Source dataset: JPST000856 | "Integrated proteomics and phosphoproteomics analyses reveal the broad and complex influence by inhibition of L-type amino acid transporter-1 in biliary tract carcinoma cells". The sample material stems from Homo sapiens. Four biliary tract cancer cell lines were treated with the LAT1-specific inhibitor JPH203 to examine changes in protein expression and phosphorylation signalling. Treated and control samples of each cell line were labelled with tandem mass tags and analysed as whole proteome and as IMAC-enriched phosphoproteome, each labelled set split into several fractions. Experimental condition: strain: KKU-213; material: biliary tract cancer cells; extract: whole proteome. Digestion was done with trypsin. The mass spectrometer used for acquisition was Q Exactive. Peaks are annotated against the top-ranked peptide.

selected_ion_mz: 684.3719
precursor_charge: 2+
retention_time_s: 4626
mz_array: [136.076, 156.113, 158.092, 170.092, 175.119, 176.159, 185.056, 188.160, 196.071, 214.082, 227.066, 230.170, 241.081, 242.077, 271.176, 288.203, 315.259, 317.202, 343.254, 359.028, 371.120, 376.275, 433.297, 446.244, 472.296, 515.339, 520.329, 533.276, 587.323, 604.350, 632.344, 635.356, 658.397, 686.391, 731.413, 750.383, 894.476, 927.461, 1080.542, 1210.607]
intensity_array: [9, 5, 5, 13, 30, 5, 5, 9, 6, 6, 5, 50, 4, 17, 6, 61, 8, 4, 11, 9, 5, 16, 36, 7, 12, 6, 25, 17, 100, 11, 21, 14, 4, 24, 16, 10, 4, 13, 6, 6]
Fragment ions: y1 +R = 175.119, y2 +I = 288.203, b1 +[+229.1629]-S = 317.202, b2 +E = 446.244, b3 +S = 533.276, b4 +V = 632.344, b5 +V = 731.413, b6 +Y = 894.476, b8 +AD = 1080.542, y1-NH3 = 158.092, y2-NH3 = 271.176, a4 = 604.350, immonium Y = 136.076, intact tag = 230.170
Proposed peptide: [+229.1629]-SESVVYADIR [99%]
PTMs: a TMT 6/10/11-plex tag on the N-terminus | Elemental formula: C57[13C]4H99N14[15N]O20 | Calculated monoisotopic mass: 1366.7295 Da | Precursor error: -0.2 ppm | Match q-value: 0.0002 | Taxon: Homo sapiens | Residues whose order the peaks leave open: A7-D8